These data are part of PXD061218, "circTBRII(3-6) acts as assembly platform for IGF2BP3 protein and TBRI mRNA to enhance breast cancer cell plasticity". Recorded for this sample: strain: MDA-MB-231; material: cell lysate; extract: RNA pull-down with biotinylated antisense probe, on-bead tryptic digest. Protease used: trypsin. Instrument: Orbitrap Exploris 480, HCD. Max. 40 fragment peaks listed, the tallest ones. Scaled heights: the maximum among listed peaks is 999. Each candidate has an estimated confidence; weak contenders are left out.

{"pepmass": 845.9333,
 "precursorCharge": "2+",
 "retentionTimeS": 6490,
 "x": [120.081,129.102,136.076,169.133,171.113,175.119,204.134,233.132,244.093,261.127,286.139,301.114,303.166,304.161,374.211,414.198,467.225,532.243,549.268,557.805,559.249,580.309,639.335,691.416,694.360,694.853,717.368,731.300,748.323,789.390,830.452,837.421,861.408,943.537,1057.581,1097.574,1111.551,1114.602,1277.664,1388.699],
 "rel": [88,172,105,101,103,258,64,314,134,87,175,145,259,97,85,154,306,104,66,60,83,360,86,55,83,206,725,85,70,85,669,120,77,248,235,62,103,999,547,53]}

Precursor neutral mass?
From (m/z − 1.00728) × 2 we get 1689.852 Da.

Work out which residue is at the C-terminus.
Arginine (R).

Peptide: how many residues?
The peptide has 14 residues.

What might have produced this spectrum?
LGDQYGNILHLYER
Posterior probability: 99%

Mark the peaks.
* 175.119 = y1
* 304.161 = y2
* 467.225 = y3
* 580.309 = y4
* 717.368 = y5
* 830.452 = y6
* 943.537 = y7
* 1057.581 = y8
* 1114.602 = y9
* 557.805 = y9++
* 1277.664 = y10
* 639.335 = y10++
* 789.390 = y13++
* 171.113 = b2
* 286.139 = b3
* 414.198 = b4
* 748.323 = b7
* 861.408 = b8
* 1111.551 = b10
* 694.360 = b12++
* 1097.574 = y9-NH3
* 1388.699 = y11-NH3
* 694.853 = y11-NH3++
* 559.249 = b5-H2O
* 731.300 = b7-NH3
* 837.421 = p-NH3++
* 244.093 = internal DQ
* 301.114 = internal GDQ
* 136.076 = Y immonium

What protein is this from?
Pyruvate carboxylase, mitochondrial (PC, P11498), residues 250 to 263.

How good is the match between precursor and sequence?
The calculated value is m/z 845.9310, and the resulting error is +2.7 ppm.

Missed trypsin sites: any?
No missed sites.